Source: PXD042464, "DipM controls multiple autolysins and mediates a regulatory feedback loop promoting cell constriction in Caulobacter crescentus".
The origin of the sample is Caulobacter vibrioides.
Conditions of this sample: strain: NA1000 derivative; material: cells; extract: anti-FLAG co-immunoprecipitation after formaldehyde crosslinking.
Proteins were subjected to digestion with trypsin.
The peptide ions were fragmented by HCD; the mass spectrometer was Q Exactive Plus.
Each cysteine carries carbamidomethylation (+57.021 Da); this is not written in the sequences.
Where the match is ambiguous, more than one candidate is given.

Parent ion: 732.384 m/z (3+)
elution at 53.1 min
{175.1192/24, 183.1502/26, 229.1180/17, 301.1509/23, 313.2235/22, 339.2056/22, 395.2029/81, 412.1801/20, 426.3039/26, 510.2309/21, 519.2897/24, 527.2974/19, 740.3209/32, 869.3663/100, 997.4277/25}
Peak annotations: y1 175.1192 | y3 395.2029 | y4 510.2309 | y6 740.3209 | y7 869.3663 | y8 997.4277 | b3 313.2235 | b4 426.3039 | int(PLQ) 339.2056
Suggested sequence: AKLLPLQSFSLQETEDGYR
Reliability: high, 90%
Mods: none
Elemental formula: C98H155N25O32
Matched intensity: 73%
Bonds covered: 8 of 18
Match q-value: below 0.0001
Protein: Uncharacterized protein (CCNA_03216, A0A0H3CB22)
Location: 2-20
Species: Caulobacter vibrioides
Neutral mass: 2194.130 Da